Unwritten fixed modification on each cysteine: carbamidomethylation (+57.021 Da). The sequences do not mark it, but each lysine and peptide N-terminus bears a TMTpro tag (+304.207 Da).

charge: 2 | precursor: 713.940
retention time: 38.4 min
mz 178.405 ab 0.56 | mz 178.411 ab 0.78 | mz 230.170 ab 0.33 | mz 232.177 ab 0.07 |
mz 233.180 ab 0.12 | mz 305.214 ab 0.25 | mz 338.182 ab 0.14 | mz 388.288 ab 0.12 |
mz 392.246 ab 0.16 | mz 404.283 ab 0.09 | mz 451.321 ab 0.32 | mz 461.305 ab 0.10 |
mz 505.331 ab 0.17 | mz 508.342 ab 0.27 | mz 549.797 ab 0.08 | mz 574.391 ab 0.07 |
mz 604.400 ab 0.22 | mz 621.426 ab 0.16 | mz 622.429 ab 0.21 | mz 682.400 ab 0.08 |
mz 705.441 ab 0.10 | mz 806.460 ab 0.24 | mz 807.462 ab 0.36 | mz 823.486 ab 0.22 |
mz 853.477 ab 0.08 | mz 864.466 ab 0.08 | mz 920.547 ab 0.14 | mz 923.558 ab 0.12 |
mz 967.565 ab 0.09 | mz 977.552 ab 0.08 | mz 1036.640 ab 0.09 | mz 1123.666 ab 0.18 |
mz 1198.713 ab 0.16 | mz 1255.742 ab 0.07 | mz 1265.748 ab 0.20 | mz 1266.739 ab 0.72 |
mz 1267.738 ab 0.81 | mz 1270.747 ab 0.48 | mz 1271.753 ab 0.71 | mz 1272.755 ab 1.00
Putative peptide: SLVSDIGK
Confidence in the match: 0.99
Theoretical neutral mass: 1425.8688 Da
Explained intensity: 20%
Bond coverage: 6 of 7
Species: Homo sapiens
Residues the ladder does not order: S4-D5
Annotation:
mz 178.405 ab 0.56 annotation none | mz 178.411 ab 0.78 annotation none | mz 230.170 ab 0.33 annotation none | mz 232.177 ab 0.07 annotation none |
mz 233.180 ab 0.12 annotation none | mz 305.214 ab 0.25 annotation intact tag | mz 338.182 ab 0.14 annotation none | mz 388.288 ab 0.12 annotation none |
mz 392.246 ab 0.16 annotation b1 | mz 404.283 ab 0.09 annotation none | mz 451.321 ab 0.32 annotation y1 | mz 461.305 ab 0.10 annotation none |
mz 505.331 ab 0.17 annotation b2 | mz 508.342 ab 0.27 annotation y2 | mz 549.797 ab 0.08 annotation none | mz 574.391 ab 0.07 annotation none |
mz 604.400 ab 0.22 annotation b3 | mz 621.426 ab 0.16 annotation y3 | mz 622.429 ab 0.21 annotation none | mz 682.400 ab 0.08 annotation none |
mz 705.441 ab 0.10 annotation none | mz 806.460 ab 0.24 annotation b5 | mz 807.462 ab 0.36 annotation none | mz 823.486 ab 0.22 annotation y5 |
mz 853.477 ab 0.08 annotation none | mz 864.466 ab 0.08 annotation none | mz 920.547 ab 0.14 annotation none | mz 923.558 ab 0.12 annotation none |
mz 967.565 ab 0.09 annotation none | mz 977.552 ab 0.08 annotation none | mz 1036.640 ab 0.09 annotation none | mz 1123.666 ab 0.18 annotation none |
mz 1198.713 ab 0.16 annotation none | mz 1255.742 ab 0.07 annotation none | mz 1265.748 ab 0.20 annotation none | mz 1266.739 ab 0.72 annotation none |
mz 1267.738 ab 0.81 annotation none | mz 1270.747 ab 0.48 annotation none | mz 1271.753 ab 0.71 annotation none | mz 1272.755 ab 1.00 annotation none

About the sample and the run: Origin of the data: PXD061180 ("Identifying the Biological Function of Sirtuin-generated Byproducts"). The sample derives from Homo sapiens. Recorded for this sample: strain: HCT116; material: cell lysate; extract: soluble fraction after 48-58 °C heat gradient; multiplexed treatments: water control, O-acetyl-ADP-ribose, ADP-ribose, nicotinamide, NAD, AMP (1 mM each). Digestion enzyme: trypsin. Spectra from Orbitrap Fusion Lumos, fragmentation method HCD.